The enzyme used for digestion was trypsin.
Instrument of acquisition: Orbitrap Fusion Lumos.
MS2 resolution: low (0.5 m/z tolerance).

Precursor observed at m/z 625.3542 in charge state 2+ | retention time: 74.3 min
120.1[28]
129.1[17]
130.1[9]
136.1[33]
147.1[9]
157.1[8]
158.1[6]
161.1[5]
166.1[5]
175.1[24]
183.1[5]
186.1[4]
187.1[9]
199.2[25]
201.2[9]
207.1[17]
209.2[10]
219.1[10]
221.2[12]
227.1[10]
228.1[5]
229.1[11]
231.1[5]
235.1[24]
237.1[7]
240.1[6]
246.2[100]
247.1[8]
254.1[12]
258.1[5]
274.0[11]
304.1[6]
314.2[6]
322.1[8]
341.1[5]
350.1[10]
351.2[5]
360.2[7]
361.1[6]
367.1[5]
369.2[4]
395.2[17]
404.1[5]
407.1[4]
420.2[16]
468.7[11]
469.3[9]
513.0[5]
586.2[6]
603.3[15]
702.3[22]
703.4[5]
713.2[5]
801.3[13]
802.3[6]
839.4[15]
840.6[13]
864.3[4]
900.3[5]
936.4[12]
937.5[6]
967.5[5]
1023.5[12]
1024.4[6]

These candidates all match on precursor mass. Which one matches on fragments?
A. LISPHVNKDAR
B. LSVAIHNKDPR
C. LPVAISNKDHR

Choose A, LISPHVNKDAR.

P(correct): 99%
Peaks accounted for: y1 = 175.1 | y2 = 246.2 | y3 = 361.1 | y5 = 603.3 | y6 = 702.3 | y7 = 839.4 | y7++ = 420.2 | y8 = 936.4 | y8++ = 468.7 | y9 = 1023.5 | b2 = 227.1 | b3 = 314.2 | y1-H2O = 157.1 | y2-NH3 = 229.1 | y5-NH3 = 586.2 | b2-H2O = 209.2 | a2 = 199.2 | y6 isotope = 703.4 | y8 isotope = 937.5 | y9 isotope = 1024.4